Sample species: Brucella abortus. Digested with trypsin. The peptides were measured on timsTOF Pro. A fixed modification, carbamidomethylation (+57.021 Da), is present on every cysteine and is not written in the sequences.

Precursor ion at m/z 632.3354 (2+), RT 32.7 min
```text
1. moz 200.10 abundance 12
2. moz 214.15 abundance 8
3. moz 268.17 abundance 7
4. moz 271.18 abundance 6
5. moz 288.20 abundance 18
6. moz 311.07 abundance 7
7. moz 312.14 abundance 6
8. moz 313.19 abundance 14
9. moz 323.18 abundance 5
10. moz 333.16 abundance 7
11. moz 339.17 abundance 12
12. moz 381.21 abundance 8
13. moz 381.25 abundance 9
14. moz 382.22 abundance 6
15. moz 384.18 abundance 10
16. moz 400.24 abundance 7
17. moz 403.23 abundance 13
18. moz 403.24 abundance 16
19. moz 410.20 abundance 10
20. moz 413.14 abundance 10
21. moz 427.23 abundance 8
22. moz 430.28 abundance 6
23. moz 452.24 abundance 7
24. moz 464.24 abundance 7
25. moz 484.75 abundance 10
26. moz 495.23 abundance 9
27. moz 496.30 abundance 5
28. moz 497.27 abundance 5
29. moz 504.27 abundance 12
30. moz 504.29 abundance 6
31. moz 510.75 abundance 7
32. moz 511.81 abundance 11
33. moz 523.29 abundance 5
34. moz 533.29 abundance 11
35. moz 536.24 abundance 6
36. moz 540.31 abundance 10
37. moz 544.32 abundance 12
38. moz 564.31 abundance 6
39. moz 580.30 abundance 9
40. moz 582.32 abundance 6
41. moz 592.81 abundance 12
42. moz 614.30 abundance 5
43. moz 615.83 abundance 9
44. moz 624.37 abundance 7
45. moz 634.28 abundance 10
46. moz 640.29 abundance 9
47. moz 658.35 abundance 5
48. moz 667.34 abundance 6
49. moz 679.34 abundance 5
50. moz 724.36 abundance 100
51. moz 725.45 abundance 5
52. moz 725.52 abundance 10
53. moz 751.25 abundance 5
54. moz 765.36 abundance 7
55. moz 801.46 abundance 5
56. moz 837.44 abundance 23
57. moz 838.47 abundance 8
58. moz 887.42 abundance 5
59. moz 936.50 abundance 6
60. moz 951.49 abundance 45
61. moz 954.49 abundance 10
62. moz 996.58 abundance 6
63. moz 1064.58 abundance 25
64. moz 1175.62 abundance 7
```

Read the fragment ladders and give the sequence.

The precursor has m/z 632.3354 and charge 2+, which gives a neutral mass of 1262.656 Da.

From a start of water plus a proton (19.018), the y ions read from the C-terminal end:
y2 288.20: +269.18 = a gap consistent with L/I + R
y3 403.23: +115.03 = D
y4 504.27: +101.04 = T
y5 667.34: +163.07 = Y
y6 724.36: +57.02 = G
y7 837.44: +113.08 = L/I
y8 951.49: +114.05 = N
y9 1064.58: +113.09 = L/I
From the last y ion to the whole peptide (MH+): 199.08 = a gap consistent with A + Q

b series, N-terminal end first, starting from the mass of a proton (1.007):
b2 200.10: +199.09 = a gap consistent with A + Q
b3 313.19: +113.09 = L/I
b4 427.23: +114.04 = N
b5 540.31: +113.08 = L/I

From these steps alone: [gap 199.09]LNLGYTD[gap 269.18]. Any L could be I.

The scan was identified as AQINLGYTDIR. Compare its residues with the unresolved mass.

199.09 Da is AQ, whose residues add up to 199.096.
269.18 Da is IR, whose residues add up to 269.185.
Its calculated mass is 1262.662 Da, and the precursor gives 1262.656.

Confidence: near certain
Peak identities: 288.20: y2 | 403.23: y3 | 504.27: y4 | 667.34: y5 | 724.36: y6 | 837.44: y7 | 951.49: y8 | 1064.58: y9 | 200.10: b2 | 313.19: b3 | 427.23: b4 | 540.31: b5 | 271.18: y2-NH3 | 1175.62: y10-NH3 | 410.20: b4-NH3 | 523.29: b5-NH3 | 580.30: b6-NH3